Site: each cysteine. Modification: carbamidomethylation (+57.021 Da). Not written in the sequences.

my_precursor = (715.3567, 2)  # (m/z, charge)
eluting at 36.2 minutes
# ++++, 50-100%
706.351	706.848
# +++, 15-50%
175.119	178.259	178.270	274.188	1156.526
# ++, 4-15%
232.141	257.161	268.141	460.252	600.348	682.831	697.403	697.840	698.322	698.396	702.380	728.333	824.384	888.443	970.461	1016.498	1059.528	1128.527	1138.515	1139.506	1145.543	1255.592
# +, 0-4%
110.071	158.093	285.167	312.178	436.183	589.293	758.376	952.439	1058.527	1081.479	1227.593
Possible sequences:
1. QREQGEIEGEVR (prob. 0.99)
Chemical formula: C57H96N20O23; Matched intensity: 75%; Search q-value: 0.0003; From protein: Hypothetical conserved protein (RHE_CH03494, Q2K4I6); Location: 33-44; Species: Rhizobium etli; Observed mass: 1428.699 Da; Order not fixed by the main ion series: Q1-R2, G5-E6, G9-E10
Matched peaks: 175.119 (y1), 274.188 (y2), 460.252 (y4), 589.293 (y5), 702.380 (y6), 888.443 (y8), 1016.498 (y9), 1145.543 (y10), 285.167 (b2), 728.333 (b6), 970.461 (b8), 1156.526 (b10), 1255.592 (b11), 158.093 (y1-NH3), 257.161 (y2-NH3), 1128.527 (y10-NH3), 268.141 (b2-NH3), 824.384 (b7-NH3), 1138.515 (b10-H2O), 1139.506 (b10-NH3), 1227.593 (a11), 706.351 (p-H2O^2), 706.848 (p-NH3^2)

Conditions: Material from Rhizobium etli CFN 42 was analysed. Sample details: strain: CFN42; material: free-living cells; setting: free-living culture; time: 6 h growth; medium: minimal medium with ammonium chloride and succinate. Digestion enzyme: trypsin. Fragment spectra were generated by HCD and measured on LTQ.